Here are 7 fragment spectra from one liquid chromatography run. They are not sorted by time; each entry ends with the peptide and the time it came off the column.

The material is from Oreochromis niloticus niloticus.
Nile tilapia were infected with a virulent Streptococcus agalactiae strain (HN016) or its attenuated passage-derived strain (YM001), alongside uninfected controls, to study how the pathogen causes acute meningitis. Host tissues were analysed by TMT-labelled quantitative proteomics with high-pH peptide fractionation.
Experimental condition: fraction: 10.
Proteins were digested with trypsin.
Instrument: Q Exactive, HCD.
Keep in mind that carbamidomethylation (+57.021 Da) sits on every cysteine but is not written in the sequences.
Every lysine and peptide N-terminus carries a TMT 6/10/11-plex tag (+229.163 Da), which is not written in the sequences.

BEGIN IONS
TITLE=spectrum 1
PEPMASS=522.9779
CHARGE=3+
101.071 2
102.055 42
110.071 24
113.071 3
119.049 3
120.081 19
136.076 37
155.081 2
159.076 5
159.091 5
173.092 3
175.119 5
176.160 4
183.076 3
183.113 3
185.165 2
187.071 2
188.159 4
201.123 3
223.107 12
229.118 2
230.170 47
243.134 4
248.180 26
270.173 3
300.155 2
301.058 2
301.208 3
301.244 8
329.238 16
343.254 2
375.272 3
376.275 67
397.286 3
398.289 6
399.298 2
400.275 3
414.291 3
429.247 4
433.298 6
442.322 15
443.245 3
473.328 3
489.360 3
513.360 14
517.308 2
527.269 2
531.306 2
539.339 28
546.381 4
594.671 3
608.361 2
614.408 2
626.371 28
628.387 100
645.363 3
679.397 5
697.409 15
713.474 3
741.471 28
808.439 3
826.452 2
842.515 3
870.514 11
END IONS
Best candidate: VIADLEASYK
How sure: confident
Annotation: y1 at 376.275 | y2 at 539.339 | y2^2 at 270.173 | y3 at 626.371 | y4 at 697.409 | y5 at 826.452 | b1 at 329.238 | b2 at 442.322 | b3 at 513.360 | b4 at 628.387 | b5 at 741.471 | b6 at 870.514 | y3-18 at 608.361 | y4-18 at 679.397 | y5-18 at 808.439 | a1 at 301.244 | a5 at 713.474 | a6 at 842.515 | internal-AS at 159.076 | internal-AD at 187.071 | internal-DL-28 at 201.123 | internal-DL at 229.118 | internal-LE at 243.134 | internal-IAD at 300.155 | imm. E at 102.055 | imm. Y at 136.076 | tag ion at 230.170
RT: 71.6 min

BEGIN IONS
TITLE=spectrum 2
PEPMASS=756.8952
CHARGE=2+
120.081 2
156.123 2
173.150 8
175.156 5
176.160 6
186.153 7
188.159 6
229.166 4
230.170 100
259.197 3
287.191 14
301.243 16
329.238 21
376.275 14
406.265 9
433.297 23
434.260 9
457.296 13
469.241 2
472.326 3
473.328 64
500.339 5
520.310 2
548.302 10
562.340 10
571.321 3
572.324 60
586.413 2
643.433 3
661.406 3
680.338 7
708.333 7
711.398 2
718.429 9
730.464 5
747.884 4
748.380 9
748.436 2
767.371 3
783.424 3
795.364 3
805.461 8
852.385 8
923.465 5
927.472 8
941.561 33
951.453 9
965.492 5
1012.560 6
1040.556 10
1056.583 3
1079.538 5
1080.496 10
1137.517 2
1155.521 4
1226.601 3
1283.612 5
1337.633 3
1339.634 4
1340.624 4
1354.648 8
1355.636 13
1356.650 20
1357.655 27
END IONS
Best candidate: GFNCSGVEGK
How sure: confident
Annotation: y1 at 376.275 | y2 at 433.297 | y3 at 562.340 | y4 at 661.406 | y5 at 718.429 | y6 at 805.461 | y7 at 965.492 | y8 at 1079.538 | y9 at 1226.601 | b1 at 287.191 | b2 at 434.260 | b3 at 548.302 | b4 at 708.333 | b5 at 795.364 | b6 at 852.385 | b7 at 951.453 | b8 at 1080.496 | b9 at 1137.517 | a1 at 259.197 | a2 at 406.265 | a3 at 520.310 | a4 at 680.338 | a5 at 767.371 | a7 at 923.465 | precursor-18^2 at 747.884 | precursor-17^2 at 748.380 | imm. F at 120.081 | tag ion at 230.170
Probable co-eluting peptide: VQDPNSGLPK, charge 2, m/z 756.94; its peaks: b2 at 457.296 | y2 at 473.328 | b3 at 572.324 | y3 at 586.413 | y4 at 643.433 | y5 at 730.464 | b5 at 783.424 | b7 at 927.472 | y7 at 941.561 | b8 at 1040.556 | y8 at 1056.583
RT: 40.6 min

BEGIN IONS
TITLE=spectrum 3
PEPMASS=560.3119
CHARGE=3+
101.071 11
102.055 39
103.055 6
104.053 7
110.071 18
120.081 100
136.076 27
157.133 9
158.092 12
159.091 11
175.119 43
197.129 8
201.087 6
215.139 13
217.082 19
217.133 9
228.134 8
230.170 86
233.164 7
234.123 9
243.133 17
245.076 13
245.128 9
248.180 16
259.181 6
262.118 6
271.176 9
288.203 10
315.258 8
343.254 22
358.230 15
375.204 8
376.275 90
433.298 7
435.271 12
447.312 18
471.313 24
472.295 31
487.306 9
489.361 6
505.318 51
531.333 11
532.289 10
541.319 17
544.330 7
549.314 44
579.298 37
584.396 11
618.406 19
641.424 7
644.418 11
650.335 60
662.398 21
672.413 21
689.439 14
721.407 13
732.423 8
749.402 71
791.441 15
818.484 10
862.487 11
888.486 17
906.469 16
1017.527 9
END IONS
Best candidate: LESLTDEINFLR
How sure: confident
Annotation: y1 at 175.119 | y2 at 288.203 | y3 at 435.271 | y4 at 549.314 | y5 at 662.398 | y6 at 791.441 | y7 at 906.469 | b1 at 343.254 | b2 at 472.295 | b4 at 672.413 | b6 at 888.486 | b7 at 1017.527 | y1-17 at 158.092 | y2-17 at 271.176 | y4-17 at 532.289 | b3-18 at 541.319 | a1 at 315.258 | a3 at 531.333 | a4 at 644.418 | internal-INF at 375.204 | imm. E at 102.055 | imm. F at 120.081 | tag ion at 230.170
RT: 87.5 min

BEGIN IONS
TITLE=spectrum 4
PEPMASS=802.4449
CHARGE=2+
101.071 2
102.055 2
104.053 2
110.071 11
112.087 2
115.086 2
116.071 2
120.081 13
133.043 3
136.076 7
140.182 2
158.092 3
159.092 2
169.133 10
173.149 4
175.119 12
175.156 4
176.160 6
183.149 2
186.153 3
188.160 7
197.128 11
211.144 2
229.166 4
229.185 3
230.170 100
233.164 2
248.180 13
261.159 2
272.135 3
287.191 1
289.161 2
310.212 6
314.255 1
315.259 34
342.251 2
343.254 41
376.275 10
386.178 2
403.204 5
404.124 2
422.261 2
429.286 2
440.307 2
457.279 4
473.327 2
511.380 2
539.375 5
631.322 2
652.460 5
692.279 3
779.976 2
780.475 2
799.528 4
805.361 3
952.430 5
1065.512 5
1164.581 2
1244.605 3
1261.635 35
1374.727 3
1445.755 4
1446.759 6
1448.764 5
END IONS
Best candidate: LPVIFICENNR
How sure: confident
Annotation: y1 at 175.119 | y2 at 289.161 | y3 at 403.204 | y5 at 692.279 | y6 at 805.361 | y7 at 952.430 | y8 at 1065.512 | y9 at 1164.581 | y10 at 1261.635 | y10^2 at 631.322 | b1 at 343.254 | b2 at 440.307 | b3 at 539.375 | b4 at 652.460 | b5 at 799.528 | y1-17 at 158.092 | y2-17 at 272.135 | y3-17 at 386.178 | y10-17 at 1244.605 | a1 at 315.259 | a3 at 511.380 | internal-PV-28 at 169.133 | internal-PV at 197.128 | internal-IF-28 at 233.164 | internal-IF at 261.159 | internal-PVI at 310.212 | internal-CEN at 404.124 | internal-PVIF at 457.279 | imm. E at 102.055 | imm. R-17 at 112.087 | imm. F at 120.081 | imm. C(cam) at 133.043 | tag ion at 230.170
RT: 76.4 min

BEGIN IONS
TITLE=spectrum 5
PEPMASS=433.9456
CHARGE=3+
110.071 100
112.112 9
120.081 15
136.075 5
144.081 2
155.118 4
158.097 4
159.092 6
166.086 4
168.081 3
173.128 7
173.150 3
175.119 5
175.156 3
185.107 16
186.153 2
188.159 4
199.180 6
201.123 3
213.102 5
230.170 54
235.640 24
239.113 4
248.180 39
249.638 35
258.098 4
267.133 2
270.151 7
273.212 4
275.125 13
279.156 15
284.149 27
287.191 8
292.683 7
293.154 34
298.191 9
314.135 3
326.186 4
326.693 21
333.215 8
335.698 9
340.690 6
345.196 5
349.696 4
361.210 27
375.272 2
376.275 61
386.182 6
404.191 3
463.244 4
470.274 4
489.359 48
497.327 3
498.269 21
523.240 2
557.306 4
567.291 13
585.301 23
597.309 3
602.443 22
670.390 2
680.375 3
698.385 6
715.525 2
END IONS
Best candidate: MHSLLIK
How sure: confident
Annotation: y1 at 376.275 | y2 at 489.359 | y3 at 602.443 | y4 at 715.525 | b1 at 361.210 | b2 at 498.269 | b2^2 at 249.638 | b3 at 585.301 | b3^2 at 293.154 | b4 at 698.385 | b4^2 at 349.696 | b3-18 at 567.291 | b3-18^2 at 284.149 | b4-18 at 680.375 | b4-18^2 at 340.690 | a1 at 333.215 | a2 at 470.274 | a3 at 557.306 | a4 at 670.390 | internal-SL-28 at 173.128 | internal-SL at 201.123 | imm. H at 110.071 | tag ion at 230.170
RT: 46.2 min

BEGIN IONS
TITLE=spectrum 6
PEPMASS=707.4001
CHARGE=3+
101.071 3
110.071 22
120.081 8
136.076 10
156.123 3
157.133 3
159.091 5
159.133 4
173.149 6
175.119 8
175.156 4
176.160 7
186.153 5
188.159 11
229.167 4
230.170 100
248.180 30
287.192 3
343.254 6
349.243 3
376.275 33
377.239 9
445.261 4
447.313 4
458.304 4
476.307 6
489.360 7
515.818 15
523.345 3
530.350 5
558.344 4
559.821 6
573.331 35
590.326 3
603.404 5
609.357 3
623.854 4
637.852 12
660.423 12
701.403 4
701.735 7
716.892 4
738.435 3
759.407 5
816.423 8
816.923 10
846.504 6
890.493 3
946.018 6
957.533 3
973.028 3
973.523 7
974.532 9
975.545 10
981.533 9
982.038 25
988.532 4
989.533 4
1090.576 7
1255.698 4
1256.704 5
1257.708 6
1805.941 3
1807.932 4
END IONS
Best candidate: GGTLKDDEWGNIK
How sure: confident
Annotation: y1 at 376.275 | y2 at 489.360 | y3 at 603.404 | y4 at 660.423 | y5 at 846.504 | y6 at 975.545 | y7 at 1090.576 | b1 at 287.192 | b3 at 445.261 | b4 at 558.344 | b5^2 at 458.304 | b6^2 at 515.818 | b7^2 at 573.331 | b8^2 at 637.852 | b10^2 at 759.407 | b11^2 at 816.423 | y6-18 at 957.533 | a4 at 530.350 | precursor-18^3 at 701.403 | imm. W at 159.091 | tag ion at 230.170 | precursor-18^3 isotope at 701.735 | b11^2 isotope at 816.923
RT: 51.7 min

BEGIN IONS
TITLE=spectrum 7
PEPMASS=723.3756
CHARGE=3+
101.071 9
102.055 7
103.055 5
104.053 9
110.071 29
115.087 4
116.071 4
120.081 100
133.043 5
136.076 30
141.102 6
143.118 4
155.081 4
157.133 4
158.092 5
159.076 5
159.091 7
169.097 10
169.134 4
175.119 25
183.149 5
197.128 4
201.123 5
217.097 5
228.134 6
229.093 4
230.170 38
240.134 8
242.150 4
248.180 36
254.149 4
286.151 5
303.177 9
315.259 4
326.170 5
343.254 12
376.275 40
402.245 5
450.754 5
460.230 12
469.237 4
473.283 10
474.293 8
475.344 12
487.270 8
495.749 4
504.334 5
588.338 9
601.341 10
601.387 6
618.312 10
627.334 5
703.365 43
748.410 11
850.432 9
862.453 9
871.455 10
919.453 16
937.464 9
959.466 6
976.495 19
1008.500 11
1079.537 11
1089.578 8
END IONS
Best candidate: LMNDFSAALNNFQAVQR
How sure: confident
Annotation: y1 at 175.119 | y2 at 303.177 | y3 at 402.245 | y4 at 473.283 | y5 at 601.341 | y6 at 748.410 | y7 at 862.453 | y8 at 976.495 | y9 at 1089.578 | b1 at 343.254 | b2 at 474.293 | b3 at 588.338 | b4 at 703.365 | b5 at 850.432 | b6 at 937.464 | b7 at 1008.500 | b8 at 1079.537 | y1-17 at 158.092 | y2-17 at 286.151 | y8-17 at 959.466 | b6-18 at 919.453 | a1 at 315.259 | internal-SA at 159.076 | internal-LN at 228.134 | internal-NN at 229.093 | imm. Q at 101.071 | imm. M at 104.053 | imm. F at 120.081 | tag ion at 230.170
RT: 87.9 min